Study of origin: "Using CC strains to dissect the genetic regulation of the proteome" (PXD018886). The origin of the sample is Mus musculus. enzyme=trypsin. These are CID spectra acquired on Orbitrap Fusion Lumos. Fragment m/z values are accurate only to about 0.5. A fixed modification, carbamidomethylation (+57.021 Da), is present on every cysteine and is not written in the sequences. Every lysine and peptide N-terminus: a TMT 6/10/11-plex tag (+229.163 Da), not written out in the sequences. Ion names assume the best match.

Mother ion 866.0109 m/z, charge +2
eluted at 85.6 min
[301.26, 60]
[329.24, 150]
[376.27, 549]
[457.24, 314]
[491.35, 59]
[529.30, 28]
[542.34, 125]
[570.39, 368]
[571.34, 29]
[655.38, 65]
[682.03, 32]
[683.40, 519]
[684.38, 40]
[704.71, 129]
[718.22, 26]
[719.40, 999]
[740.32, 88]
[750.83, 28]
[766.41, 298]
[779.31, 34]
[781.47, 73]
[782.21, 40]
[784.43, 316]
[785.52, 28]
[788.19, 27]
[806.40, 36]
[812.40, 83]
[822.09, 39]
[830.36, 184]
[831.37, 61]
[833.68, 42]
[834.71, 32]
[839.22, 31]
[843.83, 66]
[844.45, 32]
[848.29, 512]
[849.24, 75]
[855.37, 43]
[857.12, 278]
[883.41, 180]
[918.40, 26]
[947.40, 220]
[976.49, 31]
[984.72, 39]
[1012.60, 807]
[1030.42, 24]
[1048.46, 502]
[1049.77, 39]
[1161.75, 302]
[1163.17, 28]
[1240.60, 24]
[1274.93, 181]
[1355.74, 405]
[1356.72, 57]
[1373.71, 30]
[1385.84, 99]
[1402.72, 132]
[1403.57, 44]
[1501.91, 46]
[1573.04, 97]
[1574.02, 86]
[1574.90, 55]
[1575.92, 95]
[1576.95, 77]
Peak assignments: y_1 +K (376.27), y_2 +D (491.35), y_4 +PM (719.40), y_5 +E (848.29), y_6 +V (947.40), y_7 +T (1048.46), y_8 +L (1161.75), y_10 +QL (1402.72), b_1 +V (329.24), b_2 +Q (457.24), b_3 +L (570.39), b_4 +L (683.40), b_5 +T (784.43), b_6 +V (883.41), b_7 +E (1012.60), b_9 +PM (1240.60), b_10 +D (1355.74), y_5-H2O (830.36), y_7-H2O (1030.42), b_5-H2O (766.41), a_1 (301.26), a_3 (542.34), a_4 (655.38), precursor-H2O(2+) (857.12), b_3 13C (571.34), b_4 13C (684.38), b_5 13C (785.52), y_5 13C (849.24), b_10 13C (1356.72), y_10 13C (1403.57)
Shortlist:
1. VQLLTVEPMDK: 0.99
Elemental formula: C72[13C]8H137N15[15N]2O22S
Monoisotopic mass: 1730.0054 Da
Precursor error: +1.1 ppm
Backbone bonds with an ion: 9 of 10
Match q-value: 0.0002
Taxon: Mus musculus
Neutral mass: 1730.007 Da
Stretches of unproven order: P8-M9